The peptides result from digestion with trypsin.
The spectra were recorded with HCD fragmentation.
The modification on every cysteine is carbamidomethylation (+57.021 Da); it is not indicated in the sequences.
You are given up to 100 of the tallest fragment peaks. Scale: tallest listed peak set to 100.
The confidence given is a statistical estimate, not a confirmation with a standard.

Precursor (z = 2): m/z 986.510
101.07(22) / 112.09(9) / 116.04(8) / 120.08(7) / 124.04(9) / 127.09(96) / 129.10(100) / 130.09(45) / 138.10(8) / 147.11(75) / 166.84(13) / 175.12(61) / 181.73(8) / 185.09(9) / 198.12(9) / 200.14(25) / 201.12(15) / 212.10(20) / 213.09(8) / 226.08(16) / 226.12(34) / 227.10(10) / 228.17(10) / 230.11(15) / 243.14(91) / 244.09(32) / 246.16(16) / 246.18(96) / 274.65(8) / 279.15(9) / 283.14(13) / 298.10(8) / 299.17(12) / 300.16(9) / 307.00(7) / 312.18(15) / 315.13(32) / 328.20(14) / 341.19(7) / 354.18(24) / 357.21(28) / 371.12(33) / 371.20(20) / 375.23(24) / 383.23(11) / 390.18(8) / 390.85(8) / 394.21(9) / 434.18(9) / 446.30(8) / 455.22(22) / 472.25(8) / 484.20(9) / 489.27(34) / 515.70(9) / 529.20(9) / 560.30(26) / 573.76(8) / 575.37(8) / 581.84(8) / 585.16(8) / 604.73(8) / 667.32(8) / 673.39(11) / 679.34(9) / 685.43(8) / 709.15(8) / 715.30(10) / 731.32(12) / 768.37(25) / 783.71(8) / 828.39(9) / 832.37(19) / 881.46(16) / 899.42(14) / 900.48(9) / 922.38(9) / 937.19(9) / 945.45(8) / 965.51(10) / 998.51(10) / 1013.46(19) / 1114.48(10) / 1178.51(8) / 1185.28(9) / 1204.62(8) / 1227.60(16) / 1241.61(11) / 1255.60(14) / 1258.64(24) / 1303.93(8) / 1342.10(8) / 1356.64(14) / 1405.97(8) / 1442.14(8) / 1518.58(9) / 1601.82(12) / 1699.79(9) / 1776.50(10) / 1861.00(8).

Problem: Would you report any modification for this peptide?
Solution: Yep: carbamylation on the N-terminus.

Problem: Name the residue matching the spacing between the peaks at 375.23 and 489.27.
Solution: gap=114.04; residue=asparagine (N); residue mass=114.04

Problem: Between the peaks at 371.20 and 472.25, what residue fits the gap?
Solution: Subtraction gives 101.05, which matches the residue mass of threonine (T) (101.05).

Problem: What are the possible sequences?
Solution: [+43.0058]-AKQTLENERGELANEVK (high, 99%)

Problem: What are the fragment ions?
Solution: 101.07 imm(Q), 112.09 imm(R-NH3), 129.10 y(1)-H2O, 130.09 y(1)-NH3, 147.11 y(1), 226.12 b(2)-NH3, 228.17 y(2)-H2O, 243.14 b(2), 246.18 y(2), 299.17 LAN internal, 315.13 ANE internal, 354.18 b(3)-NH3, 357.21 y(3)-H2O, 371.20 b(3), 375.23 y(3), 455.22 b(4)-NH3, 472.25 b(4), 489.27 y(4), 560.30 y(5), 673.39 y(6), 1241.61 y(11)-NH3, 1258.64 y(11), 1601.82 y(14)

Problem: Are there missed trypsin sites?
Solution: 2 missed: after K2 and R9.

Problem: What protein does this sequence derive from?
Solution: Myosin-9 (MYH9, P35579), residues 1218 to 1234.

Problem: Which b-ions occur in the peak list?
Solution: b2, b3 and b4.

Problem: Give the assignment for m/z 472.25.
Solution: Ion: b(4). m/z: 472.25. Corresponds to the first 4 residues (AKQT), charge 1+.